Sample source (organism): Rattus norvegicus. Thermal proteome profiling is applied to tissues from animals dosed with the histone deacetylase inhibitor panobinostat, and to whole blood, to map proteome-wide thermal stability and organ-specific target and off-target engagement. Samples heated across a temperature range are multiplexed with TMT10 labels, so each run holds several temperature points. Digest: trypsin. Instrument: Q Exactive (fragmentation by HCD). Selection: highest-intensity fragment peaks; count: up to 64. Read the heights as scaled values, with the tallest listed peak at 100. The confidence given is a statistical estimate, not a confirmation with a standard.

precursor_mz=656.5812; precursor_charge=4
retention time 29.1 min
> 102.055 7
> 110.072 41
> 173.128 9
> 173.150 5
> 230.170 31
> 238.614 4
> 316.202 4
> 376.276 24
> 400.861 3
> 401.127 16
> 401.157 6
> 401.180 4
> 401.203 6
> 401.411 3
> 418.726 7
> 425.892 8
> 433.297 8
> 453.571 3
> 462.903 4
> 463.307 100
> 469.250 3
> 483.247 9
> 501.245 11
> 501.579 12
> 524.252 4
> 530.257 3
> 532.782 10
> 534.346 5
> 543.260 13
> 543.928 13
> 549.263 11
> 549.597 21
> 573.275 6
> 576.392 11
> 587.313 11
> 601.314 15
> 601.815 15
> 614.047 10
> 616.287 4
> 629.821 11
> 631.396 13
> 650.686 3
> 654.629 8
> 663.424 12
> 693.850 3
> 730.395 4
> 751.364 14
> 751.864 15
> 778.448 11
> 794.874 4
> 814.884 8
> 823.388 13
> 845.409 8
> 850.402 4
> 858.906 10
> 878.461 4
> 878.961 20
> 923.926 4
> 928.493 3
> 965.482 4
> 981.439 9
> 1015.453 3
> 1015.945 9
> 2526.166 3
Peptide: (+229.16)-TFSRDEVHGQDSGAEDSISK(+229.16) 0.99
Modifications: a TMT 6/10/11-plex tag on the N-terminus and a TMT 6/10/11-plex tag on K20
Calculated monoisotopic mass: 2622.2927 Da
Precursor error: +1.1 ppm
Share of listed intensity explained: 67%
Source protein: Kinesin family member 4A (Kif4a, E9PSJ3)
Protein positions: 800-819
Taxon: Rattus norvegicus
Observed mass: 2622.296 Da
Interpreted peaks: 376.276 y1; 463.307 y2; 576.392 y3; 663.424 y4; 778.448 y5; 418.726 b5++; 965.482 b6; 483.247 b6++; 532.782 b7++; 601.314 b8++; 629.821 b9++; 693.850 b10++; 462.903 b10+++; 751.364 b11++; 501.245 b11+++; 794.874 b12++; 530.257 b12+++; 823.388 b13++; 549.263 b13+++; 858.906 b14++; 814.884 b13-NH3++; 850.402 b14-NH3++; 1015.453 b17-H2O++; 1015.945 b17-NH3++; 401.180 internal RDE; 102.055 imm(E); 110.072 imm(H); 230.170 tag ion; 501.579 b11+++ M+1; 549.597 b13+++ M+1; 601.815 b8++ M+1; 751.864 b11++ M+1